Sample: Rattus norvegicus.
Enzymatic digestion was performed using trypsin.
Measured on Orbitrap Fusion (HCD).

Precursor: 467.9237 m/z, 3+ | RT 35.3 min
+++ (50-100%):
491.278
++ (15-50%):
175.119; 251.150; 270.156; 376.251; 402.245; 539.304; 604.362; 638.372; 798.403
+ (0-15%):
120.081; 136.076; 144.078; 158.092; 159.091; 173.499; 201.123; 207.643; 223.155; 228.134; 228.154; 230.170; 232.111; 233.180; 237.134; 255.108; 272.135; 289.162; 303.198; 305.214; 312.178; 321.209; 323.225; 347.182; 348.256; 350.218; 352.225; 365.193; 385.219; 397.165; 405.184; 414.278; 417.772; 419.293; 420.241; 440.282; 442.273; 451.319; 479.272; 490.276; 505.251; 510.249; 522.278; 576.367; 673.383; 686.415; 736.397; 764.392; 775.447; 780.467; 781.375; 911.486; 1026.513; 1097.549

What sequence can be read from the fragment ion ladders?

The neutral mass is 1400.749 Da for the 3+ precursor at m/z 467.9237.

y-ion ladder, read starting at the C-terminus, from H2O plus a proton (19.018):
y1 175.119: +156.101 = R
y2 289.162: +114.043 = N
y3 402.245: +113.083 = L/I
y4 539.304: +137.059 = H
y5 638.372: +99.068 = V
y6 798.403: +160.031 = C(+57.02)
y7 911.486: +113.083 = L/I
y8 1026.513: +115.027 = D
From the end of the y ladder to the whole peptide (MH+): 375.24 = A with the terminal +304.21

b ladder (N-terminus first), start = proton (1.007):
b1 376.251: +375.244 = A with the terminal +304.21
b2 491.278: +115.027 = D
b3 604.362: +113.084 = L/I
b4 764.392: +160.030 = C(+57.02)

The matched peptide reads [TMTpro]-ADIC[Carbamidomethyl]VHLNR and has a calculated mass of 1400.752 Da. These steps cannot tell L from I.

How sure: confident
Ion assignments:
- y1-NH3, 158.09
- y1, 175.12
- int HL-CO, 223.16
- int LN, 228.13
- int VH, 237.13
- int HL, 251.15
- y4++, 270.16
- y2-NH3, 272.14
- y2, 289.16
- whole tag, 305.21
- a1, 348.26
- int VHL, 350.22
- int HLN, 365.19
- b1, 376.25
- y3-NH3, 385.22
- int C[Carbamidomethyl]VH, 397.17
- y3, 402.25
- b2, 491.28
- y8-NH3++, 505.25
- int IC[Carbamidomethyl]VH, 510.25
- y4-NH3, 522.28
- y4, 539.30
- a3, 576.37
- b3, 604.36
- y5, 638.37
- a4, 736.40
- b4, 764.39
- y6-NH3, 781.38
- y6, 798.40
- y7, 911.49
- y8, 1026.51